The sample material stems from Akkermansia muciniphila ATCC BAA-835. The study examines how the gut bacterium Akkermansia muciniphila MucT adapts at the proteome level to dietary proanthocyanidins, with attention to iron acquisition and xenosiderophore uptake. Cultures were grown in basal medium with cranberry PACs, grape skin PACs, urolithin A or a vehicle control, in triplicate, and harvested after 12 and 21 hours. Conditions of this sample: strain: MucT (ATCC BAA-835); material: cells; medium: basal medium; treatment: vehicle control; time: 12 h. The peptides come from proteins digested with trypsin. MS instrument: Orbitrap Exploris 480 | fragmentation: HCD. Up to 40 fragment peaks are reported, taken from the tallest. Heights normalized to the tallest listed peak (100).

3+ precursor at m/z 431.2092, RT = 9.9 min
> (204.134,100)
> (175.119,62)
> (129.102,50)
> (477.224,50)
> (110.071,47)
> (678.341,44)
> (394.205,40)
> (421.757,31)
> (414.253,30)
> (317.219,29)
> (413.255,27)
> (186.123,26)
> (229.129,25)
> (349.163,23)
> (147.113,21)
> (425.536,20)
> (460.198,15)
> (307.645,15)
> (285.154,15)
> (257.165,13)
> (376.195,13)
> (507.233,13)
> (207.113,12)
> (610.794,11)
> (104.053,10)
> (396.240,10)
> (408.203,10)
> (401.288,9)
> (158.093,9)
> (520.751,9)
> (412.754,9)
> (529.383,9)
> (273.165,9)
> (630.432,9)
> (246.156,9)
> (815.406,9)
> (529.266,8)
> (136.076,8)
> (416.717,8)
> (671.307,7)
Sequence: AYRVMGHQCAR (confidence 0.99)
PTMs: none | Formula: C53H86N20O14S2 | Monoisotopic mass: 1290.6074 Da | Share of listed intensity explained: 46% | Backbone bonds with an ion: 8 of 10 | Protein: oxoglutarate dehydrogenase (succinyl-transferring) (Amuc_1693, B2UM67) | Protein positions: 81-91 | Taxon: Akkermansia muciniphila | Observed mass: 1290.606 Da | Residues the ladder does not order: R3-M5
Explained peaks:
> (204.134,100) = ?
> (175.119,62) = y1
> (129.102,50) = ?
> (477.224,50) = y4
> (110.071,47) = imm(H)
> (678.341,44) = b6
> (394.205,40) = ?
> (421.757,31) = ?
> (414.253,30) = ?
> (317.219,29) = ?
> (413.255,27) = ?
> (186.123,26) = ?
> (229.129,25) = y2-17
> (349.163,23) = y3
> (147.113,21) = ?
> (425.536,20) = parent-17^3
> (460.198,15) = y4-17
> (307.645,15) = y5^2
> (285.154,15) = ?
> (257.165,13) = ?
> (376.195,13) = ?
> (507.233,13) = ?
> (207.113,12) = a2
> (610.794,11) = y10^2
> (104.053,10) = imm(M)
> (396.240,10) = ?
> (408.203,10) = b7^2
> (401.288,9) = ?
> (158.093,9) = y1-17
> (520.751,9) = y9-17^2
> (412.754,9) = ?
> (529.383,9) = ?
> (273.165,9) = ?
> (630.432,9) = ?
> (246.156,9) = y2
> (815.406,9) = b7
> (529.266,8) = y9^2
> (136.076,8) = imm(Y)
> (416.717,8) = ?
> (671.307,7) = y6